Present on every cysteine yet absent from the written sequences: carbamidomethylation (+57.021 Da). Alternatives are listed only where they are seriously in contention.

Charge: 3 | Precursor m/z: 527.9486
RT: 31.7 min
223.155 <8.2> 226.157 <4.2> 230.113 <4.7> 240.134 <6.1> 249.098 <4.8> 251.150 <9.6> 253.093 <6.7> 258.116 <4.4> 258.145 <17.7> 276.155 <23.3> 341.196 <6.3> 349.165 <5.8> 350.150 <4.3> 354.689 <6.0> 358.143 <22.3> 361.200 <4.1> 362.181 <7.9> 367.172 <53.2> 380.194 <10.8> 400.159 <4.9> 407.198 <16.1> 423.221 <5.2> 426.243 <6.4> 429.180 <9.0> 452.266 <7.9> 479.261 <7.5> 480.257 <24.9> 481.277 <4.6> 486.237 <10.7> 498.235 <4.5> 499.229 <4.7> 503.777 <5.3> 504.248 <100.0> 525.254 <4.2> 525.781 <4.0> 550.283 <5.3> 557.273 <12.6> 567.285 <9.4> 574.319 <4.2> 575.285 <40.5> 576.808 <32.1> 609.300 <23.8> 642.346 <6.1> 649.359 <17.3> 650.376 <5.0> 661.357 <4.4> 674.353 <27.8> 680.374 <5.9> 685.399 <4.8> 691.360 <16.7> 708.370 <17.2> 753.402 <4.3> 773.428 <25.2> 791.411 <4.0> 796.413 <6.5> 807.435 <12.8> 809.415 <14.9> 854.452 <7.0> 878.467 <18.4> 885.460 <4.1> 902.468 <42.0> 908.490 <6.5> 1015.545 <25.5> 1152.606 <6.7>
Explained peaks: 223.16 = int. HI-CO | 230.11 = int. TQ | 251.15 = int. HI | 258.15 = y(2)-H2O | 276.16 = y(2) | 358.14 = int. PME | 362.18 = int. HIE-H2O | 367.17 = int. TQH | 380.19 = int. HIE | 407.20 = y(3) | 429.18 = int. APME | 479.26 = int. HIEV | 480.26 = int. ITQH | 486.24 = y(4)-H2O | 504.25 = y(4) | 557.27 = y(5)-H2O | 567.29 = b(5) | 575.29 = y(5) | 576.81 = y(10)++ | 674.35 = y(6) | 680.37 = b(6) | 691.36 = y(12)++ | 773.43 = y(7) | 791.41 = b(7)-H2O | 809.42 = b(7) | 902.47 = y(8) | 908.49 = b(8) | 1015.55 = y(9) | 1152.61 = y(10)
Rank 1: SITQHIEVVAPMEK
Match confidence: firm, 99%
Also possible: -
Modifications: none
Formula: C69H116N18O22S
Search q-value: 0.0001

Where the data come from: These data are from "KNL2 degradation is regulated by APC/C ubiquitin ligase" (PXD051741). Species sampled: Arabidopsis thaliana. Sample conditions: extract: IgG bead affinity purification, in-gel tryptic digest. Digestion protease: trypsin. Spectra from maXis.